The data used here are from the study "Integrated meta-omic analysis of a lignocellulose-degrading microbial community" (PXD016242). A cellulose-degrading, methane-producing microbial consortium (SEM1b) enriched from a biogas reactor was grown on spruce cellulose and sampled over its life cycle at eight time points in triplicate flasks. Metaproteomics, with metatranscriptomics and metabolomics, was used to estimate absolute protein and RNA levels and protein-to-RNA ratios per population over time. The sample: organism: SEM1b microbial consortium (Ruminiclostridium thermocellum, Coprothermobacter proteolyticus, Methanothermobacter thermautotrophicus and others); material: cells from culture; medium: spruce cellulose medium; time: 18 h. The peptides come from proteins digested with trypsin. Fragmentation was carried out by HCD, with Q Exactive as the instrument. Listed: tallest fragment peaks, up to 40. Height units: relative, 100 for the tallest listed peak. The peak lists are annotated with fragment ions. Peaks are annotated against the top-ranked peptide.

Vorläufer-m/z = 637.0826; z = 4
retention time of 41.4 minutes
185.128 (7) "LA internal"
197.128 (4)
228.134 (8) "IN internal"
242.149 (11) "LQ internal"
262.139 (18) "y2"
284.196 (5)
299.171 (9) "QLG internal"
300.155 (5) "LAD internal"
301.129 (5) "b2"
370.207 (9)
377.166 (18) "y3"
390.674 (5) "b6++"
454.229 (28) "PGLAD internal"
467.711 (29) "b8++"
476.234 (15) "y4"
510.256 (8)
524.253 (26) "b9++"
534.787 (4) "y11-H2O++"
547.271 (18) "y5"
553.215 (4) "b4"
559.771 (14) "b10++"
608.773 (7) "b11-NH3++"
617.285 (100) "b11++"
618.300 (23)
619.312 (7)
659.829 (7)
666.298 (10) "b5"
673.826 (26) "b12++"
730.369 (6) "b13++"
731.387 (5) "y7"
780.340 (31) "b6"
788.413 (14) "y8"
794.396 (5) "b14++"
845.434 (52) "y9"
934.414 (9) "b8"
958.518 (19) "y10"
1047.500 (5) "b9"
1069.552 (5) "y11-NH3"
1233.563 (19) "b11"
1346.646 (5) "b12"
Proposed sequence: YHDHINPGLADLLQLGGLAAVDDK
Chance of being right: 0.99
Mods: none | Formula: C113H177N31O36 | Monoisotopic mass: 2544.2973 Da | Bond coverage: 18 of 23 | Order taken from the database: Y1-H2, D3-H4, P7-G8, L18-A19, D23-K24